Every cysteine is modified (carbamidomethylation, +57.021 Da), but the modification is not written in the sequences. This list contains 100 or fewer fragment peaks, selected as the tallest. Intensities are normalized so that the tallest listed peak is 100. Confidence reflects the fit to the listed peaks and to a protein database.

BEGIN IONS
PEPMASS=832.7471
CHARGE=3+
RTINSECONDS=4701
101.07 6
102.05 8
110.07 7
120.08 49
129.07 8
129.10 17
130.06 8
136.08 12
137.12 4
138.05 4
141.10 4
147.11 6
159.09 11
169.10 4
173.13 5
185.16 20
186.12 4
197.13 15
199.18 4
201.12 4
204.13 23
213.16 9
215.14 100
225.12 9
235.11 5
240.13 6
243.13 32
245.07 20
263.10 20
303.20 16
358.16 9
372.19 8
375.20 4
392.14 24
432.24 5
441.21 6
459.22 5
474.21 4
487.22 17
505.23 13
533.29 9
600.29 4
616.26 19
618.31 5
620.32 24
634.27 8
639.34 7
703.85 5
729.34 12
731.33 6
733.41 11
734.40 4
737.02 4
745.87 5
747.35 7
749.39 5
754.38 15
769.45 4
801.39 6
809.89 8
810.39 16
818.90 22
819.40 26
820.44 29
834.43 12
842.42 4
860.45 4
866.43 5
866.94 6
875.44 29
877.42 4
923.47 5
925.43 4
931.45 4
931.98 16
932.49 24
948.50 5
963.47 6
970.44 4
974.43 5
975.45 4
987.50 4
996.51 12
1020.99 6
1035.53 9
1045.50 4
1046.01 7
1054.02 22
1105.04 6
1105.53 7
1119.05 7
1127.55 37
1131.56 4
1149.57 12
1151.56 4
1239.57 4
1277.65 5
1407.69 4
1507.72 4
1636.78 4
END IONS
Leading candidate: EIFDELLETEKNSQSLSTEVGK (high, 99%)
Modified residues: none; Molecular formula: C107H174N26O42; Precursor error: -3.4 ppm; Backbone bonds with an ion: 20 of 21; Observed mass: 2495.219 Da
What each peak is: 147.11 -> y1 +K | 204.13 -> y2 +G | 303.20 -> y3 +V | 432.24 -> y4 +E | 533.29 -> y5 +T | 620.32 -> y6 +S | 733.41 -> y7 +L | 820.44 -> y8 +S | 948.50 -> y9 +Q | 1035.53 -> y10 +S | 1149.57 -> y11 +N | 1277.65 -> y12 +K | 639.34 -> y12++ | 703.85 -> y13++ +E | 754.38 -> y14++ +T | 1636.78 -> y15 +E | 818.90 -> y15++ | 875.44 -> y16++ +L | 931.98 -> y17++ +L | 996.51 -> y18++ +E | 1054.02 -> y19++ +D | 1127.55 -> y20++ +F | 243.13 -> b2 +EI | 505.23 -> b4 +FD | 634.27 -> b5 +E | 747.35 -> b6 +L | 860.45 -> b7 +L | 129.10 -> y1-H2O | 186.12 -> y2-H2O | 931.45 -> y9-NH3 | 1131.56 -> y11-H2O | 745.87 -> y14-NH3++ | 809.89 -> y15-H2O++ | 810.39 -> y15-NH3++ | 866.43 -> y16-H2O++ | 866.94 -> y16-NH3++ | 923.47 -> y17-NH3++ | 987.50 -> y18-H2O++ | 1045.50 -> y19-NH3++ | 1119.05 -> y20-NH3++ | 225.12 -> b2-H2O | 372.19 -> b3-H2O | 487.22 -> b4-H2O | 616.26 -> b5-H2O | 729.34 -> b6-H2O | 842.42 -> b7-H2O | 102.05 -> a1 | 215.14 -> a2 | 173.13 -> int SL-CO | 201.12 -> int SL | 235.11 -> int FD-CO | 245.07 -> int DE | 263.10 -> int FD | 358.16 -> int DEL | 392.14 -> int FDE | 459.22 -> int EKNS | 101.07 -> Imm-Q | 120.08 -> Imm-F | 819.40 -> y15++ M+1 | 932.49 -> y17++ M+1 | 1046.01 -> y19-NH3++ M+1

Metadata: The specimen is from Homo sapiens. Experimental condition: extract: whole proteome; method: triplex SILAC (light/medium/heavy), basic reversed-phase fractionation, Q Exactive; silac mix: light lenalidomide 1 uM, medium lenalidomide 10 uM, heavy DMSO; fraction: 23. Proteolysis: trypsin. Fragmented by HCD.